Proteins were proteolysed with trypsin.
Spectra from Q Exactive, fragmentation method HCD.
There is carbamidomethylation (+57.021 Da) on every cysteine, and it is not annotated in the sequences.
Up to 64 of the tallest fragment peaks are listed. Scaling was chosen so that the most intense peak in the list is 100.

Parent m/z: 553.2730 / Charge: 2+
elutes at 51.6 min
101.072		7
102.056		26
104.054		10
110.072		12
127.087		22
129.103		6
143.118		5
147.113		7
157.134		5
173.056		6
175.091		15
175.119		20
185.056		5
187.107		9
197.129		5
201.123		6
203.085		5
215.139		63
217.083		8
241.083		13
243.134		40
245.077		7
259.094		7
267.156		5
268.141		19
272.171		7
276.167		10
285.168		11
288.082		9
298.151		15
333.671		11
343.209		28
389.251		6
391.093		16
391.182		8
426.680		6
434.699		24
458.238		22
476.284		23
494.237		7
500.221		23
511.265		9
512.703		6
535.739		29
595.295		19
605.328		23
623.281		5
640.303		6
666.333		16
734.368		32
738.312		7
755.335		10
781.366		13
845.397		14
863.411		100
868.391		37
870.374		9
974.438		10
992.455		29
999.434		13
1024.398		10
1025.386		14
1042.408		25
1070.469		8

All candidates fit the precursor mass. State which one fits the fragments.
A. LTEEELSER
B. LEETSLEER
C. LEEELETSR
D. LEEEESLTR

Candidate D.

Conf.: almost certain
Ions assigned: {"immonium E": 102.056, "y1": 175.119, "a2": 215.139, "b2": 243.134, "y2": 276.167, "y3": 389.251, "y4": 476.284, "y5": 605.328, "y6": 734.368, "y7-H2O": 845.397, "y7": 863.411, "y8-H2O": 974.438, "y8": 992.455}
Further peaks fit a co-eluting peptide: QRPEEDDGDVAMSDAHDAPR, 4+, precursor 553.49. Ions: y2 272.171, b2 285.168, y3 343.209, y4 458.238, b4 511.265, y5 595.295, b5 640.303, y6 666.333, b6 755.335, y7 781.366, y8 868.391, y9 999.434, b9 1042.408, y10 1070.469